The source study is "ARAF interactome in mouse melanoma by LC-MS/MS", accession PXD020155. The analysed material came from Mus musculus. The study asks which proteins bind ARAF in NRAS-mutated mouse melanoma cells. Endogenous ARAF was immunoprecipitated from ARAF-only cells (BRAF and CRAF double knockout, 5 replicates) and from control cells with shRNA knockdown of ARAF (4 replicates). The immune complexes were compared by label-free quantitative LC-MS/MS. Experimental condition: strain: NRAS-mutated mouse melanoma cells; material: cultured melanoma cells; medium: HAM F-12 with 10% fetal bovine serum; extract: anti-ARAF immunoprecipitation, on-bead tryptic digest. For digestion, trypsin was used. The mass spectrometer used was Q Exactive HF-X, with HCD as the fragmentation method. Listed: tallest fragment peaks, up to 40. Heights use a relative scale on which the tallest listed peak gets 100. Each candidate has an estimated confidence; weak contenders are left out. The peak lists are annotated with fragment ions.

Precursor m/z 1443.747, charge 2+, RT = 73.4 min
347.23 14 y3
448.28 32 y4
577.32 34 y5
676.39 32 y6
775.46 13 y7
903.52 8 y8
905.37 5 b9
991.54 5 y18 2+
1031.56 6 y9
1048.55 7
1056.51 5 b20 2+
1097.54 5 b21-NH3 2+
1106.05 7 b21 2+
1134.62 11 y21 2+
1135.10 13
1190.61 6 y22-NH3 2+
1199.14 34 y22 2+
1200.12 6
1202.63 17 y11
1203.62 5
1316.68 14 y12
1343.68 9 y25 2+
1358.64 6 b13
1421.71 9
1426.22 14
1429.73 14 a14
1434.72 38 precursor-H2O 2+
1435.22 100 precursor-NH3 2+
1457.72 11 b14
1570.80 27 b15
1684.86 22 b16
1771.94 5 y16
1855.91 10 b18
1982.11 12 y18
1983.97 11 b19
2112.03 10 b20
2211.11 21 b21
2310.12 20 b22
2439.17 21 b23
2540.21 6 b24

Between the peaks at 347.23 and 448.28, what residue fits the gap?
The interval measures 101.05 and matches threonine (T), residue mass 101.05.

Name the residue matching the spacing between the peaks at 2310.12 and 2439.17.
Gap 129.05: glutamate (E), residue mass 129.04.

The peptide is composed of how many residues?
The peptide is 27 residues long.

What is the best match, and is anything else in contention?
  SLSSDEATNPISRVLNGNQQVVETSLK	near certain

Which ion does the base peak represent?
The signal at m/z 1435.22 is annotated precursor-NH3 2+: the whole peptide after loss of ammonia.

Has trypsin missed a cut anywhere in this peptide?
The count is 1, after R13.